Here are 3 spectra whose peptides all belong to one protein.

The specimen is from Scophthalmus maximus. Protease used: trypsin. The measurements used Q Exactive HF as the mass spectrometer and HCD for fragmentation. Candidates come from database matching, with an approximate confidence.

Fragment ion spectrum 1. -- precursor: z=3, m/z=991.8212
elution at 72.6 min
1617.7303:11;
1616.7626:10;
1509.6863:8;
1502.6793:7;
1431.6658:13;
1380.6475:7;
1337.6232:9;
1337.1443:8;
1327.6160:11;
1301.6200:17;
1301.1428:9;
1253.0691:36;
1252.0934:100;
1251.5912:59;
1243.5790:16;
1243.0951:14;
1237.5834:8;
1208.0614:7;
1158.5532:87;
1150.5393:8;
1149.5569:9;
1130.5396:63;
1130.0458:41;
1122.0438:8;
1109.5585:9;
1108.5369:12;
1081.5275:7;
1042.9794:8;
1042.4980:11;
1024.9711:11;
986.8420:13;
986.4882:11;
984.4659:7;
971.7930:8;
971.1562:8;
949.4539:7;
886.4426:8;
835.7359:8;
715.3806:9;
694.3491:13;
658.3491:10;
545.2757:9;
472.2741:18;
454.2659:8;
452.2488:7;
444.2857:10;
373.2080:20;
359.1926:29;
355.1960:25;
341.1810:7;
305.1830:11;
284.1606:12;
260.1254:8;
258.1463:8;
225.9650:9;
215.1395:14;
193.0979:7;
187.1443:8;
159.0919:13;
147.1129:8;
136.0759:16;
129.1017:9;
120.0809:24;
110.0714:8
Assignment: ITSAVWGPLGEFVNAGHEN[Deamidated]GEINQFSAK (90%)
Ions assigned:
1617.7303:11 "n/a";
1616.7626:10 "n/a";
1509.6863:8 "n/a";
1502.6793:7 "y14";
1431.6658:13 "y13";
1380.6475:7 "n/a";
1337.6232:9 "n/a";
1337.1443:8 "n/a";
1327.6160:11 "y25-H2O++";
1301.6200:17 "n/a";
1301.1428:9 "y24++";
1253.0691:36 "b24-NH3++";
1252.0934:100 "y23++ iso1";
1251.5912:59 "y23++";
1243.5790:16 "n/a";
1243.0951:14 "y23-NH3++";
1237.5834:8 "y11";
1208.0614:7 "n/a";
1158.5532:87 "y22++";
1150.5393:8 "n/a";
1149.5569:9 "y22-H2O++";
1130.5396:63 "y21++ iso1";
1130.0458:41 "y21++";
1122.0438:8 "n/a";
1109.5585:9 "n/a";
1108.5369:12 "y10";
1081.5275:7 "y20++";
1042.9794:8 "n/a";
1042.4980:11 "n/a";
1024.9711:11 "y19++";
986.8420:13 "n/a";
986.4882:11 "n/a";
984.4659:7 "n/a";
971.7930:8 "n/a";
971.1562:8 "n/a";
949.4539:7 "n/a";
886.4426:8 "n/a";
835.7359:8 "n/a";
715.3806:9 "b7";
694.3491:13 "y6";
658.3491:10 "b6";
545.2757:9 "n/a";
472.2741:18 "b5";
454.2659:8 "b5-H2O";
452.2488:7 "y4";
444.2857:10 "a5";
373.2080:20 "b4";
359.1926:29 "int(TSAV)";
355.1960:25 "b4-H2O";
341.1810:7 "n/a";
305.1830:11 "y3";
284.1606:12 "b3-H2O";
260.1254:8 "int(TSA)";
258.1463:8 "int(SAV)";
225.9650:9 "n/a";
215.1395:14 "b2";
193.0979:7 "n/a";
187.1443:8 "a2";
159.0919:13 "imm W";
147.1129:8 "y1";
136.0759:16 "n/a";
129.1017:9 "y1-H2O";
120.0809:24 "imm F";
110.0714:8 "imm H"

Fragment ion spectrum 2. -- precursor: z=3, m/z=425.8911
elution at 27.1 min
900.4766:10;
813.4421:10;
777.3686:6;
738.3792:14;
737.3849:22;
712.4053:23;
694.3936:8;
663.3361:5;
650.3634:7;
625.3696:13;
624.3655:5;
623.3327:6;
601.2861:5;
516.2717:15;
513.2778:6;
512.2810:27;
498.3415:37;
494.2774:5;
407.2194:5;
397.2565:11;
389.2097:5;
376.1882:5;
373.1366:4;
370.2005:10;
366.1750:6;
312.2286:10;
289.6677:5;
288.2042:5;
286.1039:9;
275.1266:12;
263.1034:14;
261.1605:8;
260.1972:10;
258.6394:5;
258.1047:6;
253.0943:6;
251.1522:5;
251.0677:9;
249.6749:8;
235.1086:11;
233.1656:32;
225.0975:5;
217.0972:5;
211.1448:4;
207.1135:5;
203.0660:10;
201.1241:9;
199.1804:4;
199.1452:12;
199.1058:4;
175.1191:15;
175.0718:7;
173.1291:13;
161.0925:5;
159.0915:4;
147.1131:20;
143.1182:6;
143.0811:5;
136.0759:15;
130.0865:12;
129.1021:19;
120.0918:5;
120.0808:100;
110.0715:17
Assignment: LFDSTSLN[Deamidated]HIK (99%)
Ions assigned:
900.4766:10 "y8";
813.4421:10 "y7";
777.3686:6 "n/a";
738.3792:14 "n/a";
737.3849:22 "n/a";
712.4053:23 "y6";
694.3936:8 "y6-H2O";
663.3361:5 "n/a";
650.3634:7 "n/a";
625.3696:13 "y5";
624.3655:5 "n/a";
623.3327:6 "n/a";
601.2861:5 "n/a";
516.2717:15 "n/a";
513.2778:6 "n/a";
512.2810:27 "y4";
498.3415:37 "n/a";
494.2774:5 "n/a";
407.2194:5 "n/a";
397.2565:11 "y3";
389.2097:5 "n/a";
376.1882:5 "b3";
373.1366:4 "n/a";
370.2005:10 "n/a";
366.1750:6 "int(LN[Deamidated]H)";
312.2286:10 "n/a";
289.6677:5 "n/a";
288.2042:5 "n/a";
286.1039:9 "n/a";
275.1266:12 "n/a";
263.1034:14 "int(FD)";
261.1605:8 "b2";
260.1972:10 "y2";
258.6394:5 "n/a";
258.1047:6 "n/a";
253.0943:6 "int(N[Deamidated]H)";
251.1522:5 "int(HI)";
251.0677:9 "n/a";
249.6749:8 "n/a";
235.1086:11 "int(FD-CO)";
233.1656:32 "a2";
225.0975:5 "int(N[Deamidated]H-CO)";
217.0972:5 "n/a";
211.1448:4 "n/a";
207.1135:5 "n/a";
203.0660:10 "int(DS)";
201.1241:9 "int(SL)";
199.1804:4 "n/a";
199.1452:12 "n/a";
199.1058:4 "n/a";
175.1191:15 "n/a";
175.0718:7 "int(DS-CO)";
173.1291:13 "int(SL-CO)";
161.0925:5 "n/a";
159.0915:4 "n/a";
147.1131:20 "y1";
143.1182:6 "n/a";
143.0811:5 "n/a";
136.0759:15 "n/a";
130.0865:12 "y1-NH3";
129.1021:19 "y1-H2O";
120.0918:5 "n/a";
120.0808:100 "imm F";
110.0715:17 "imm H"

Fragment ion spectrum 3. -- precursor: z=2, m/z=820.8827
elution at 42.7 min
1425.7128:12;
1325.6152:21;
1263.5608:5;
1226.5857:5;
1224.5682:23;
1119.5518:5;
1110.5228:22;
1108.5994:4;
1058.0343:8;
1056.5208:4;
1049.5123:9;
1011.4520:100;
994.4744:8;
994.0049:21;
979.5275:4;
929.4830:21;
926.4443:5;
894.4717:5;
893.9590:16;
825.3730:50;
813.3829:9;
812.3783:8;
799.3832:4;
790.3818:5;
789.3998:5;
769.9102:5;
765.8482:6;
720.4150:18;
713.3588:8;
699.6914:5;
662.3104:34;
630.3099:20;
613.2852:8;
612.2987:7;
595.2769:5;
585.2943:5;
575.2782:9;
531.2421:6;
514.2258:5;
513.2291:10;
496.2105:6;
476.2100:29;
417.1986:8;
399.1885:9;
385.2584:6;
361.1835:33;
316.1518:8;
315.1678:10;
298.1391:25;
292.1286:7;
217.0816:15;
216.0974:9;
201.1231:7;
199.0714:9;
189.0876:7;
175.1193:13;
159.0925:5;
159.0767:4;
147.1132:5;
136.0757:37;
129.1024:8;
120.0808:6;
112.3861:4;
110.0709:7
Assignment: DTVTNVWYSVN[Deamidated]GER (99%)
Ions assigned:
1425.7128:12 "n/a";
1325.6152:21 "y11";
1263.5608:5 "b11-NH3";
1226.5857:5 "n/a";
1224.5682:23 "y10";
1119.5518:5 "n/a";
1110.5228:22 "y9";
1108.5994:4 "n/a";
1058.0343:8 "n/a";
1056.5208:4 "n/a";
1049.5123:9 "n/a";
1011.4520:100 "y8";
994.4744:8 "n/a";
994.0049:21 "n/a";
979.5275:4 "n/a";
929.4830:21 "n/a";
926.4443:5 "n/a";
894.4717:5 "n/a";
893.9590:16 "n/a";
825.3730:50 "y7";
813.3829:9 "n/a";
812.3783:8 "n/a";
799.3832:4 "n/a";
790.3818:5 "n/a";
789.3998:5 "n/a";
769.9102:5 "n/a";
765.8482:6 "n/a";
720.4150:18 "n/a";
713.3588:8 "n/a";
699.6914:5 "n/a";
662.3104:34 "y6";
630.3099:20 "b6";
613.2852:8 "b6-NH3";
612.2987:7 "b6-H2O";
595.2769:5 "n/a";
585.2943:5 "n/a";
575.2782:9 "y5";
531.2421:6 "b5";
514.2258:5 "n/a";
513.2291:10 "b5-H2O";
496.2105:6 "n/a";
476.2100:29 "y4";
417.1986:8 "b4";
399.1885:9 "b4-H2O";
385.2584:6 "n/a";
361.1835:33 "y3";
316.1518:8 "b3";
315.1678:10 "int(VTN)";
298.1391:25 "b3-H2O";
292.1286:7 "n/a";
217.0816:15 "b2";
216.0974:9 "int(TN)";
201.1231:7 "int(TV)";
199.0714:9 "b2-H2O";
189.0876:7 "a2";
175.1193:13 "y1";
159.0925:5 "imm W";
159.0767:4 "n/a";
147.1132:5 "n/a";
136.0757:37 "imm Y";
129.1024:8 "n/a";
120.0808:6 "n/a";
112.3861:4 "n/a";
110.0709:7 "n/a"

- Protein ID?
  Eukaryotic translation initiation factor 3 subunit I (EIF3I, A0A6A4TL54).

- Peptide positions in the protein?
  DTVTNVWYSVNGER (36-49), ITSAVWGPLGEFVNAGHENGEINQFSAK (154-181), LFDSTSLNHIK (219-229).

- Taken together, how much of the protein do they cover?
  Coverage by residue: 53 of 330 (16%).